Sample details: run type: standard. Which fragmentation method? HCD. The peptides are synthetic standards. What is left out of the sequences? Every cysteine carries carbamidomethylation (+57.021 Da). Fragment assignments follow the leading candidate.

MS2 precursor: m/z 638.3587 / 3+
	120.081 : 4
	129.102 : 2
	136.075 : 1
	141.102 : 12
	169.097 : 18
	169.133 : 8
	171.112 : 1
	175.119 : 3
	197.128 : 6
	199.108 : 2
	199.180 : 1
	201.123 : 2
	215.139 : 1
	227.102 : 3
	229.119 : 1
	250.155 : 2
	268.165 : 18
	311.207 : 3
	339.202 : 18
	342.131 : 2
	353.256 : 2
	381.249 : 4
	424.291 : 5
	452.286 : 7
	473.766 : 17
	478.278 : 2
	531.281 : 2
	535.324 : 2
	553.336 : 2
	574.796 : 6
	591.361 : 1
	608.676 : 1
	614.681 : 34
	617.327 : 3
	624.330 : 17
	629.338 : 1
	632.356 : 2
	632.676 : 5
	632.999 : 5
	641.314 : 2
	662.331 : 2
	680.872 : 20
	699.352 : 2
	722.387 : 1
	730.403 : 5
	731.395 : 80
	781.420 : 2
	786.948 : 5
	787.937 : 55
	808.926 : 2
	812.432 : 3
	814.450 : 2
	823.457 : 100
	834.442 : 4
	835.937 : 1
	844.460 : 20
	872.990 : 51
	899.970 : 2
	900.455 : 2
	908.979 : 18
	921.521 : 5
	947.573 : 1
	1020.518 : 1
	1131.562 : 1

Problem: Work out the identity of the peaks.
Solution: 175.12 y1 | 632.36 y5 | 473.77 y8^2 | 531.28 y9^2 | 574.80 y10^2 | 624.33 y11^2 | 680.87 y12^2 | 731.40 y13^2 | 787.94 y14^2 | 823.46 y15^2 | 872.99 y16^2 | 921.52 y17^2 | 614.68 y17^3 | 169.10 b2 | 268.17 b3 | 339.20 b4 | 452.29 b5 | 553.34 b6 | 1131.56 y10-17 | 722.39 y13-18^2 | 814.45 y15-18^2 | 250.16 b3-18 | 535.32 b6-18 | 141.10 a2 | 311.21 a4 | 424.29 a5 | 169.13 internal PV-28 | 171.11 internal VA | 197.13 internal PV | 215.14 internal IT | 381.25 internal PVAI

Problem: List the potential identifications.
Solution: APVAITLVSDGTRCLLAR
Confidence: high, 99%
Other possibilities: -